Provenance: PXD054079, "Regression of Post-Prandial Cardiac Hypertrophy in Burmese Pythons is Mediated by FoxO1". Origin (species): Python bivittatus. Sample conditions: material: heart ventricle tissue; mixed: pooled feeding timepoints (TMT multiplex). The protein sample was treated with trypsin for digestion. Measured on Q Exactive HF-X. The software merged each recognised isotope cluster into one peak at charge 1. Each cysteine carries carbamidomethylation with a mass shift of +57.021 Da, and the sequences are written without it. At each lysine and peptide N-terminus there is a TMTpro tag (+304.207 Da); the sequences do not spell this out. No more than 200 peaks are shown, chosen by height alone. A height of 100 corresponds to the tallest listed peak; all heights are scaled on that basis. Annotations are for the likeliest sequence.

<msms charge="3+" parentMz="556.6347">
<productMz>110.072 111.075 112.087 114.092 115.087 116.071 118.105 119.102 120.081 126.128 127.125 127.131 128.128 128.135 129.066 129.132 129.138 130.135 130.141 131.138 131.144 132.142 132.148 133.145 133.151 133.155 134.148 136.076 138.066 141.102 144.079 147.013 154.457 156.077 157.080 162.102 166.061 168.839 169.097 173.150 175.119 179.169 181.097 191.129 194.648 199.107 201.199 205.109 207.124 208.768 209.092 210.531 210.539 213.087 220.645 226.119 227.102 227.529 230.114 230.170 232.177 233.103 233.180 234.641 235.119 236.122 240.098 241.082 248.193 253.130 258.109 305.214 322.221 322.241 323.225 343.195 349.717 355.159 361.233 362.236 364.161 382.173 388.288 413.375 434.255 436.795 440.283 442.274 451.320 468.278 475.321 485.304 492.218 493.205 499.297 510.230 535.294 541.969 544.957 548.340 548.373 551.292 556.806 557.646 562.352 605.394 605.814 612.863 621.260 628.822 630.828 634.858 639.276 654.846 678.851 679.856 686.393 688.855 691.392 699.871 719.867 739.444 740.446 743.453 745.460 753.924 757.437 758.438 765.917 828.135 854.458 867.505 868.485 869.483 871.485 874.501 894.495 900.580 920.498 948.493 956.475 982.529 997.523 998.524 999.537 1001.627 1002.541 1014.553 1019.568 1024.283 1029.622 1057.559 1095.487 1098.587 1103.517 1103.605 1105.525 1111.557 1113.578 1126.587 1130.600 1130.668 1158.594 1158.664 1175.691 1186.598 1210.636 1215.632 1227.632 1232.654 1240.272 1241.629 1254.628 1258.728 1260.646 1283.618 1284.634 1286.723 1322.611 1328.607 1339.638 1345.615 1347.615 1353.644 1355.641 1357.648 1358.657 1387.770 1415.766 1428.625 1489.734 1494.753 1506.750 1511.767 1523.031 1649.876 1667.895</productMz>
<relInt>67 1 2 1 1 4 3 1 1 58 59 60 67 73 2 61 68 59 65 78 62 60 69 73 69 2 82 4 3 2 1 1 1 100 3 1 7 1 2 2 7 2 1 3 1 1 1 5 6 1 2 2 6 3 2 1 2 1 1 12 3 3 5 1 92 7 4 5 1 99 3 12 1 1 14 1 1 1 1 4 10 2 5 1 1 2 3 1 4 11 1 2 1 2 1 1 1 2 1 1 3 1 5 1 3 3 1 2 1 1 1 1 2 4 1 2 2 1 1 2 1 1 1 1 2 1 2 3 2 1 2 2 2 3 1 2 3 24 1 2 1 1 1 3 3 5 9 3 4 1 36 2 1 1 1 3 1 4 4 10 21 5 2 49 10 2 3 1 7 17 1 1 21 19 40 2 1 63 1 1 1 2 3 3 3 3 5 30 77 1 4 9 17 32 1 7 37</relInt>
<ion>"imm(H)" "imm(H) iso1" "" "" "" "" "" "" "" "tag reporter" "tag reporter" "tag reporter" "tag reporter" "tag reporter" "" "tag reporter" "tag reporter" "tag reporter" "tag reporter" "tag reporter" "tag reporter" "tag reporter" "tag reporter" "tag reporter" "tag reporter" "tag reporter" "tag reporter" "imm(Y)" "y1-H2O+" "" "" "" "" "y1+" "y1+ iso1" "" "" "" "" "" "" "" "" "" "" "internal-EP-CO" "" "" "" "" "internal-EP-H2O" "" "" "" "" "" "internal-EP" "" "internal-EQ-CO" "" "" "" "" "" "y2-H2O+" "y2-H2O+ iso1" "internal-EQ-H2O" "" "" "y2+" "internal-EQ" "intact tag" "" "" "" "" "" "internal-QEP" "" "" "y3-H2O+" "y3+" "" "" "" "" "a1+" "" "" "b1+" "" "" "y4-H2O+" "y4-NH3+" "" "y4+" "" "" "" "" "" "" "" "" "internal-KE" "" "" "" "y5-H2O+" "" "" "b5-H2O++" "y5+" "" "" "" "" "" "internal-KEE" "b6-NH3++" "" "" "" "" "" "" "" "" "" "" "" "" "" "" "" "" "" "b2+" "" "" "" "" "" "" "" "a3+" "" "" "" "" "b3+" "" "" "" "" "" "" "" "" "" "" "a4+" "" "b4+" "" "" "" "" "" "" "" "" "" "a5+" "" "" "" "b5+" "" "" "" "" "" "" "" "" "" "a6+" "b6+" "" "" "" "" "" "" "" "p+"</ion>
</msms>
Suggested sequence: YKEEQEPH
P(correct): 99%
Not ruled out: none
Modifications: only the fixed ones
Formula: C62[13C]14H116N14[15N]4O23
Precursor error: +0.7 ppm
Matched intensity: 79%
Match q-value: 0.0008
Taxon: Python bivittatus
Observed mass: 1666.882 Da
Termini: one end was not made by the enzyme
Residues the ladder does not order: none